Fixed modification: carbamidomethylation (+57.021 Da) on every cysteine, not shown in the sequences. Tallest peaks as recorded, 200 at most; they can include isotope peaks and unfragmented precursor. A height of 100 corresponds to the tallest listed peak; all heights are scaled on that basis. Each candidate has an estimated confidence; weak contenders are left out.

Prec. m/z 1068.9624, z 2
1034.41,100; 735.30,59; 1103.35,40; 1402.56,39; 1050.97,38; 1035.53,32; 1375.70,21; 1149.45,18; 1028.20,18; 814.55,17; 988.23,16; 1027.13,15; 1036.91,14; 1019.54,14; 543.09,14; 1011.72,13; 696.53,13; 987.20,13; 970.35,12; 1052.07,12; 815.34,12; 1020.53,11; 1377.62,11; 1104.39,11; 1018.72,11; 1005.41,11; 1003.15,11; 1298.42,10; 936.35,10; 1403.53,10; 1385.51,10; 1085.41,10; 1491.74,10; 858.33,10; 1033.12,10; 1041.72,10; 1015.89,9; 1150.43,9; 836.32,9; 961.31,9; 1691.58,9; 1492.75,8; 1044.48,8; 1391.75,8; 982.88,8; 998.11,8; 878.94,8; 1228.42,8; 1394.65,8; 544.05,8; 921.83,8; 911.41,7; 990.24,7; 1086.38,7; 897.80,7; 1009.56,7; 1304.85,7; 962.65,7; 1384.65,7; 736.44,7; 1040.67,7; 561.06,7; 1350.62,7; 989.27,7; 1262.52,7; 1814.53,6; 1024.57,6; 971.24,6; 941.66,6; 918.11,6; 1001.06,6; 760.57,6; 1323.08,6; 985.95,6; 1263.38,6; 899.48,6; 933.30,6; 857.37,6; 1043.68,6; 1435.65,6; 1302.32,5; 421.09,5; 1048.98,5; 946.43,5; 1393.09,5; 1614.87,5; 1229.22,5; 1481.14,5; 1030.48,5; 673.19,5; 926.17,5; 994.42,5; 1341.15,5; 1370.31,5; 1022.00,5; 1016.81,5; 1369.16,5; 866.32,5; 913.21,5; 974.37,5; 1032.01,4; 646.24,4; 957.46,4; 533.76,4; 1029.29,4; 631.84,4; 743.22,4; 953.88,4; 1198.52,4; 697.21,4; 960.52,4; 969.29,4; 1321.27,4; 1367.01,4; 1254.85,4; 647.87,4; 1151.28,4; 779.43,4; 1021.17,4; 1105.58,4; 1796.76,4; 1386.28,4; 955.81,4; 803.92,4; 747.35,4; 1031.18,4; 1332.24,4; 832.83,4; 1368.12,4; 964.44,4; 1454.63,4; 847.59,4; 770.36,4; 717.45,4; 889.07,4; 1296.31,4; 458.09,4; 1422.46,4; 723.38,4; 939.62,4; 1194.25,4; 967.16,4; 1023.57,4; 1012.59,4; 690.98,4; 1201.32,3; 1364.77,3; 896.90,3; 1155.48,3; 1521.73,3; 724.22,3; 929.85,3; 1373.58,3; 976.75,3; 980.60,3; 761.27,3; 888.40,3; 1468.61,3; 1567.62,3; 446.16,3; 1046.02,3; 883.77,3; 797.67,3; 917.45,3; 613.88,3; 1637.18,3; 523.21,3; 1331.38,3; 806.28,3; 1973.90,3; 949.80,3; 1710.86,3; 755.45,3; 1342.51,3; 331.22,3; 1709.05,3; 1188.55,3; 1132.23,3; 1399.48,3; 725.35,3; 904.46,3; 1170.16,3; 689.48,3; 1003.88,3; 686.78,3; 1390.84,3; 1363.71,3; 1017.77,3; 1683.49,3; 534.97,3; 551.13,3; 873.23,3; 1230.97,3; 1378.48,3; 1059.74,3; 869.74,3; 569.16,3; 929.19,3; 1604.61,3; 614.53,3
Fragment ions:
ion	m/z
y4	523.21
y6	735.30
y7	836.32
y9	1034.41
y10	1149.45
y11	1262.52
y12	1377.62
y13	1491.74
y14	1604.61
y15	1691.58
y19++	1011.72
b5	446.16
b7	646.24
b10	988.23
b11	1103.35
b14	1402.56
b8-NH3	743.22
b9-H2O	857.37
b9-NH3	858.33
b10-H2O	970.35
b11-H2O	1085.41
b14-NH3	1385.51
y6 13C	736.44
b10-H2O 13C	971.24
b10 13C	989.27
y9 13C	1035.53
b11 13C	1104.39
y10 13C	1150.43
y11 13C	1263.38
y12 13C	1378.48
b14 13C	1403.53
y13 13C	1492.75
Proposed sequence: N(deam)GDGTSLNDLDPTTPDNFDK - 0.95
Bonds covered: 11 of 19
Observed mass: 2135.910 Da

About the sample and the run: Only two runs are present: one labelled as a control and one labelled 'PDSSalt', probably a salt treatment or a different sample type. Proteolysis was carried out with trypsin. Ions fragmented via CID. Expect fragment mass errors of up to 0.5 m/z.